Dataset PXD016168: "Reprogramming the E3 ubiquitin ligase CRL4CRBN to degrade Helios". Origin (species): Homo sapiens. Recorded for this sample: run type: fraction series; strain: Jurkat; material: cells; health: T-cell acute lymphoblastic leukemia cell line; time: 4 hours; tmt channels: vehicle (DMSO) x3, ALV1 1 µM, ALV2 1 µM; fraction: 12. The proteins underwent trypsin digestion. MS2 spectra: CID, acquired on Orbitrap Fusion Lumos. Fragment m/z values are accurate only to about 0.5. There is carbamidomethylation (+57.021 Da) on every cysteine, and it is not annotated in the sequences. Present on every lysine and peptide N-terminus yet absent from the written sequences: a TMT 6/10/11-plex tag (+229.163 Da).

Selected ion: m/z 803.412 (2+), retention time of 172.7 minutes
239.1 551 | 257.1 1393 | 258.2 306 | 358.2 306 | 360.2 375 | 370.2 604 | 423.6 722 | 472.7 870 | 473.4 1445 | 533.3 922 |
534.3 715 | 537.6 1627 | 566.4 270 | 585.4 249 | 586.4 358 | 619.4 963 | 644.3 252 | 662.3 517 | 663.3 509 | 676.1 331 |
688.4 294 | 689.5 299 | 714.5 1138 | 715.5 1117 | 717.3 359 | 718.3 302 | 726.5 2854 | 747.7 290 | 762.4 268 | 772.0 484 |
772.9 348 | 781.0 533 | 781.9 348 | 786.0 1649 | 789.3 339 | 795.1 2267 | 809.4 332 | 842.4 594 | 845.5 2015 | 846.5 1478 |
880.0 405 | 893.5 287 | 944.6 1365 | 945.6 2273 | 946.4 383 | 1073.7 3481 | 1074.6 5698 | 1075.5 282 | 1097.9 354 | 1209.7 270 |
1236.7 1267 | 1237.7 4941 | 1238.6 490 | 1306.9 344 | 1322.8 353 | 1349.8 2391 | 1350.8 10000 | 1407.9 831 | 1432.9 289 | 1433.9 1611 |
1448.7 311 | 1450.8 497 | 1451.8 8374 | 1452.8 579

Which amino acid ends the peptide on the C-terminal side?
H, that is, histidine.

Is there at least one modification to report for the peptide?
No, none to report.

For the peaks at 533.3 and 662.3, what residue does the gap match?
Peak-to-peak difference 129.0; matches glutamate (E), residue mass 129.0.

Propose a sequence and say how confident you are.
- AGLNEMVEYITH, firm, 99%

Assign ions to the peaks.
239.1 -> y2-H2O | 257.1 -> y2 | 358.2 -> b2 | 370.2 -> y3 | 533.3 -> y4 | 585.4 -> b4 | 662.3 -> y5 | 714.5 -> b5 | 845.5 -> b6 | 944.6 -> b7 | 1073.7 -> b8 | 1236.7 -> b9 | 1349.8 -> b10 | 1433.9 -> b11-NH3 | 1450.8 -> b11